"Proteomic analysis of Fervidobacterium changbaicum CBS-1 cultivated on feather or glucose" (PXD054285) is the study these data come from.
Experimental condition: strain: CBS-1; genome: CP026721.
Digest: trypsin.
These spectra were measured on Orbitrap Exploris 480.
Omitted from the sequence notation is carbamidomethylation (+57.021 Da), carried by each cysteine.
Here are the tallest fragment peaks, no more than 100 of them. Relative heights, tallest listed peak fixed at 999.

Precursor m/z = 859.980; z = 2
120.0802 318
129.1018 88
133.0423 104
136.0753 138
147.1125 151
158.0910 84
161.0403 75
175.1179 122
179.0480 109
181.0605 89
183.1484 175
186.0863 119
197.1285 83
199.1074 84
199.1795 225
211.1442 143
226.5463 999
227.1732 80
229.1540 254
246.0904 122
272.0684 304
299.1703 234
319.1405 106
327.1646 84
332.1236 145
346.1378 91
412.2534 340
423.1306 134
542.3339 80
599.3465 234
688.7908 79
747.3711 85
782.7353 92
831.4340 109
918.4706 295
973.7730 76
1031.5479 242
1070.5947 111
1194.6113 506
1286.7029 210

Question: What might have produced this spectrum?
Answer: LINAIYLSTMGPQGLK
Chance of being right: 0.99

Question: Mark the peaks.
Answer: y1-H2O 129.1018; immonium Y 136.0753; y1 147.1125; a2 199.1795; b2 227.1732; internal-INA 299.1703; b4 412.2534; y6 599.3465; y8 831.4340; y9 918.4706; y10 1031.5479; y11 1194.6113

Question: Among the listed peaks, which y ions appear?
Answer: y1, y6, y8, y9, y10 and y11.

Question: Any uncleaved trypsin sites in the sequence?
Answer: The peptide contains none.